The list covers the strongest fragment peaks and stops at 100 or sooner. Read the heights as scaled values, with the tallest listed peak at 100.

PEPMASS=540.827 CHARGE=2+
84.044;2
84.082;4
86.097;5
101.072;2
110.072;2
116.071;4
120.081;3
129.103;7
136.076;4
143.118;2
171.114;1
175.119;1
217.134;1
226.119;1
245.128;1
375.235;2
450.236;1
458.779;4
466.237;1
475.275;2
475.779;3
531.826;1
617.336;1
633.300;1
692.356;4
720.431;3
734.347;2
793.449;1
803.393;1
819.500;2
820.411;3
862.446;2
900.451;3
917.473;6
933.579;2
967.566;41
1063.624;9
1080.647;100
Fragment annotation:
mz,ion
86.097,Imm-L/I
110.072,Imm-H
120.081,Imm-F
217.134,a2
245.128,b2
458.779,y8-17(2+)
475.275,b8(2+)
531.826,precursor-18(2+)
720.431,y6-17
793.449,b7
819.500,y7-17
933.579,y8
1080.647,precursor
ID: FPVGRVHRL (confidence 0.90)
Cleavages seen: 4 of 8
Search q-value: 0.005
Measured neutral mass: 1079.639 Da

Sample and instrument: This sample is of Homo sapiens origin. Sample conditions: extract: MHC class I immunoprecipitated peptides. Prep note: protease digestion skipped. Which instrument? orbitrap.